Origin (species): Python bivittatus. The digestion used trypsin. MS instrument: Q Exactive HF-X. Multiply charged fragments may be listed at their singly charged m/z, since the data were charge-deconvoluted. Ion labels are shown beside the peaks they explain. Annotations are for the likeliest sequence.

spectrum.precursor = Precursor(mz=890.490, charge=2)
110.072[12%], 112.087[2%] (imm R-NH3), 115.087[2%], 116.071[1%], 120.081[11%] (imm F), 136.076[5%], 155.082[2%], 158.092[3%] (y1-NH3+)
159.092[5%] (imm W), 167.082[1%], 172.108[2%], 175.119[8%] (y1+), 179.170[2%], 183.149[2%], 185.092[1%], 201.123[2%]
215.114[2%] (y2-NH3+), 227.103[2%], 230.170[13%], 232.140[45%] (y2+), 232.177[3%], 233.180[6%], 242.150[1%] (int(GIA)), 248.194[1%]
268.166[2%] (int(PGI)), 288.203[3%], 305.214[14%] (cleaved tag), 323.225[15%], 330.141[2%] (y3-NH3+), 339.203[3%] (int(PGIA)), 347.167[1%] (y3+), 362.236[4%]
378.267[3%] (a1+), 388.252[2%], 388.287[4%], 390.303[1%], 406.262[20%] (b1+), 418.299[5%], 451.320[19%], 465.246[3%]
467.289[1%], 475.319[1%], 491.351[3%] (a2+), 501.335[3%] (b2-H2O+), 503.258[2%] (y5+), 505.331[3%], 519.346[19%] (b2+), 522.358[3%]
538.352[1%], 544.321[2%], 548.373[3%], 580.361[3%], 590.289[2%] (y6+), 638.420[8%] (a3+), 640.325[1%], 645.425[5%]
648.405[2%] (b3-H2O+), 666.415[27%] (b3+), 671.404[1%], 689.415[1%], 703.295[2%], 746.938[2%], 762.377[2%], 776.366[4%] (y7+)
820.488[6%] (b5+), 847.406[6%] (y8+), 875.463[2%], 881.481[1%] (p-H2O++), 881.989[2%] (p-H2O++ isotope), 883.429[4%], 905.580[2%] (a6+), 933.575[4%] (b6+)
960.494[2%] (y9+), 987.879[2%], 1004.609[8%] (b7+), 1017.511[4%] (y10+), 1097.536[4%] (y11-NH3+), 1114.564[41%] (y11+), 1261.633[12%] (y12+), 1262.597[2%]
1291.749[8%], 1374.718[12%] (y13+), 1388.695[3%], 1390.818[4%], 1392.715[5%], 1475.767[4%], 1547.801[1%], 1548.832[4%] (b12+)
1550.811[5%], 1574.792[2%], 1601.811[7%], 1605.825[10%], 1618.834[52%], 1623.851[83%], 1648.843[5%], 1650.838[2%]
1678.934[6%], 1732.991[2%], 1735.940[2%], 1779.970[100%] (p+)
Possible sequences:
1. [TMTpro]-TLFPGIAWSGVDGR: secure
Protein match: Protein LYRIC (MTDH, A0A9F2WHS1)
Protein positions: 373-386
Measured neutral mass: 1778.965 Da
Residues whose order the peaks leave open: G10-V11